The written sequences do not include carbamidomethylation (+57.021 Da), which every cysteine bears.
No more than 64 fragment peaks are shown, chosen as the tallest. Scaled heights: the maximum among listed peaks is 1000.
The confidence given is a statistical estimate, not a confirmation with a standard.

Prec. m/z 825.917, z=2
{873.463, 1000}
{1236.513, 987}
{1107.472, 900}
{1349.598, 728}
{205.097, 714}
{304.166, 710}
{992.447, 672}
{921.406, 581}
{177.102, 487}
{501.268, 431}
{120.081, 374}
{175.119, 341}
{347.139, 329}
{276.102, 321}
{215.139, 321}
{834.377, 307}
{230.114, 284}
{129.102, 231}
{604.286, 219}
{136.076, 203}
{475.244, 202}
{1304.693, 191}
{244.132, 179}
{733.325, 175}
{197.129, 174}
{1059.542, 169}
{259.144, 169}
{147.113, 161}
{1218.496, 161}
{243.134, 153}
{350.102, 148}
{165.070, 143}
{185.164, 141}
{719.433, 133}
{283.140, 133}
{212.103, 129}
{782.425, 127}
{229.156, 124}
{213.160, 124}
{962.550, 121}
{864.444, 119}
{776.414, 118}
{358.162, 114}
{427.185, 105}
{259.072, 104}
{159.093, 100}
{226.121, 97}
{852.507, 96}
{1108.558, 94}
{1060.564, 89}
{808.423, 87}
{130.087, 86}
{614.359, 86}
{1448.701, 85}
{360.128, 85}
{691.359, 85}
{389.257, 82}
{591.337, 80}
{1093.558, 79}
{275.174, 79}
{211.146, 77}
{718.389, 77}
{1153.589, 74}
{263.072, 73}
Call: M[Oxidation]QAPVMSLYLPEQK
P(correct): 0.99
PTMs: oxidation on M1
Theoretical neutral mass: 1649.8157 Da
Intensity explained: 16%
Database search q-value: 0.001
Measured neutral mass: 1649.819 Da
Residues whose order the peaks leave open: M1-Q2, P4-L10, P11-E12
Peaks accounted for: 147.11 y1, 275.17 y2, 501.27 y4, 1304.69 y11, 276.10 b2, 347.14 b3, 129.10 y1-H2O, 130.09 y1-NH3, 212.10 b2-CH4SO, 259.07 b2-NH3, 283.14 b3-CH4SO, 136.08 Imm-Y

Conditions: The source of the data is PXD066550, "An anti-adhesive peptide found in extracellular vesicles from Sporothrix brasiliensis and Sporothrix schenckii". Organism: Sporothrix sp. The proteins were cleaved with trypsin. Run on Orbitrap Exploris 480, fragmented with HCD.